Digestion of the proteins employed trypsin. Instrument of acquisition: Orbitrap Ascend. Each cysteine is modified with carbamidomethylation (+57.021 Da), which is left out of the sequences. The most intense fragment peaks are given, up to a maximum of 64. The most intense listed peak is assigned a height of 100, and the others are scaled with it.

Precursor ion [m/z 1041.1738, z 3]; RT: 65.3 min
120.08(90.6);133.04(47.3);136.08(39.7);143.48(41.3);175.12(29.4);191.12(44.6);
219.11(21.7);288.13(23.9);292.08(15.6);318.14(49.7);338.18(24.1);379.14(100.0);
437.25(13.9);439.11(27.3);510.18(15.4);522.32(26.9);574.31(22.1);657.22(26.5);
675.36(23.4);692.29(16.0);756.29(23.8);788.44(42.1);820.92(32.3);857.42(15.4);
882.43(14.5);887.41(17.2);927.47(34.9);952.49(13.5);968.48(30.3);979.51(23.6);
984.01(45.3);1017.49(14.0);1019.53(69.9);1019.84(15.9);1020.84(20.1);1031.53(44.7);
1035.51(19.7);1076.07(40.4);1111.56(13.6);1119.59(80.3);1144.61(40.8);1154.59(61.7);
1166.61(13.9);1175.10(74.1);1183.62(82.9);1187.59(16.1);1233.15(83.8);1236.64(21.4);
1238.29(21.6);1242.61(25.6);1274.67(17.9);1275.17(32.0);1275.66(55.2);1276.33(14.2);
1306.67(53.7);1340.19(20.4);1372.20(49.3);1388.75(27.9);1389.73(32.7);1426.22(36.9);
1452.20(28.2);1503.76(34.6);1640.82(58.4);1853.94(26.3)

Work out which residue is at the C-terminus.
R, arginine.

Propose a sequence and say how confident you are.
AFCMM[Oxidation]VQSLAINVHDLMLQDITHVYR - 0.99

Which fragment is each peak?
m/z 379.14: b(3)
m/z 120.08: immonium F
m/z 1233.15: y(21)++
m/z 1183.62: y(20)++
m/z 1119.59: y(19)++
m/z 1175.10: y(20)-NH3++
m/z 1019.53: y(17)++
m/z 1640.82: y(13)
m/z 1275.66: y(10)
m/z 1306.67: y(22)++
m/z 1372.20: y(23)++
m/z 133.04: immonium C(cam)
m/z 984.01: y(16)++
m/z 1031.53: y(8)
m/z 191.12: a(2)
m/z 788.44: y(6)
m/z 1144.61: y(9)
m/z 1076.07: y(18)++
m/z 136.08: immonium Y
m/z 927.47: y(15)++
m/z 1503.76: y(12)
m/z 820.92: y(13)++
m/z 1275.17: y(22)-CH4SO++ 13C
m/z 968.48: y(24)+++
m/z 175.12: y(1)
m/z 1452.20: y(24)++
m/z 1388.75: y(11)
m/z 439.11: internal-CMM[Oxidation]
m/z 657.22: b(5)
m/z 1853.94: y(15)
m/z 338.18: y(2)
m/z 756.29: b(6)
m/z 675.36: y(5)
m/z 574.31: y(4)
m/z 219.11: b(2)
m/z 1340.19: y(23)-CH4SO++
m/z 1035.51: precursor-NH3+++
m/z 1274.67: y(22)-CH4SO++
m/z 692.29: b(6)-CH4SO
m/z 1019.84: precursor-CH4SO+++
m/z 292.08: internal-CM
m/z 510.18: b(4)
m/z 437.25: y(3)